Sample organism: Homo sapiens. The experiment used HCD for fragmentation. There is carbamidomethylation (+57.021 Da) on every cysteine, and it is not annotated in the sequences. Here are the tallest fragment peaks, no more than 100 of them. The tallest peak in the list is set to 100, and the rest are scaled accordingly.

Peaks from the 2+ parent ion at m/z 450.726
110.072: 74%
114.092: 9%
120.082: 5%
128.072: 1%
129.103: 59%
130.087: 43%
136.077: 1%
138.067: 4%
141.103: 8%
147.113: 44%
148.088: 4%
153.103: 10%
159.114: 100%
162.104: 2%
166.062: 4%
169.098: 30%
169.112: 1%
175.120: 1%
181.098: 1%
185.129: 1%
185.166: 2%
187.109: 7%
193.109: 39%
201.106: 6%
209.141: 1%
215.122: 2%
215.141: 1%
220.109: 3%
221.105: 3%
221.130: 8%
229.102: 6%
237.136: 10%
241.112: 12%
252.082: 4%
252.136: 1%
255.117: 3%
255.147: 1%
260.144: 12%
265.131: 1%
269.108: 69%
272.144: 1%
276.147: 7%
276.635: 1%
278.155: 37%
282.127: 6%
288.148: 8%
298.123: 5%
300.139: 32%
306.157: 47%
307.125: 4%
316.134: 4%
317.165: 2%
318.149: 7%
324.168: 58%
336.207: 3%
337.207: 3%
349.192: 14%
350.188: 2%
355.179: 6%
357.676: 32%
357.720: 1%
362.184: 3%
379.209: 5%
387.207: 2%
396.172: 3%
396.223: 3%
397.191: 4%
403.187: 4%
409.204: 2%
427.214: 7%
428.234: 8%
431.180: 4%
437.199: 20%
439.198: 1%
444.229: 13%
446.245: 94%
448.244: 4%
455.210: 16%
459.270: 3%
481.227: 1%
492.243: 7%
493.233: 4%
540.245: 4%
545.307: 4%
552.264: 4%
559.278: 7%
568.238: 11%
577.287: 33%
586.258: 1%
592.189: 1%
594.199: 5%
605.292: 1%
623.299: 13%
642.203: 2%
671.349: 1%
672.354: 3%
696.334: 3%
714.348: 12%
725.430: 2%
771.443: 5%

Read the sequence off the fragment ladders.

The uncharged mass of the precursor at m/z 450.726 (2+) is 899.437 Da.

In the y series, reading runs from the C-terminus and begins at water plus a proton (19.018):
y1 147.113: +128.095 = K
y2 278.155: +131.042 = M
y3 349.192: +71.037 = A
y4 446.245: +97.053 = P
y5 577.287: +131.042 = M
y6 714.348: +137.061 = H
Subtract the last y ion from the whole peptide (MH+): 186.10 = a mass that would fit W, or S + V

b ions, from the N-terminus, starting at a proton (1.007):
b2 187.109: +186.102 = a mass that would fit S + V
b3 324.168: +137.059 = H
b4 455.210: +131.042 = M
b5 552.264: +97.054 = P
b6 623.299: +71.035 = A
Last b -> MH+ - H2O (whole peptide): 259.14 = a mass that would fit K + M

Putting the steps together: [gap 186.102]HMPAMK. This is not a full sequence.

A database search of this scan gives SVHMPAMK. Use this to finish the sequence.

186.102 Da is SV, whose residues add up to 186.100.
Total: 899.436 Da calculated, 899.437 Da from the precursor.

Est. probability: 99%
Explained peaks: 147.113: y1; 278.155: y2; 349.192: y3; 446.245: y4; 577.287: y5; 714.348: y6; 357.676: y6++; 187.109: b2; 324.168: b3; 455.210: b4; 552.264: b5; 276.635: b5++; 623.299: b6; 129.103: y1-H2O; 130.087: y1-NH3; 260.144: y2-H2O; 428.234: y4-H2O; 169.098: b2-H2O; 306.157: b3-H2O; 437.199: b4-H2O; 605.292: b6-H2O; 159.114: a2; 427.214: a4; 201.106: internal MP-CO; 209.141: internal VH-CO; 229.102: internal MP; 237.136: internal VH; 241.112: internal HM-CO; 269.108: internal HM; 300.139: internal MPA; 431.180: internal MPAM; 110.072: imm. H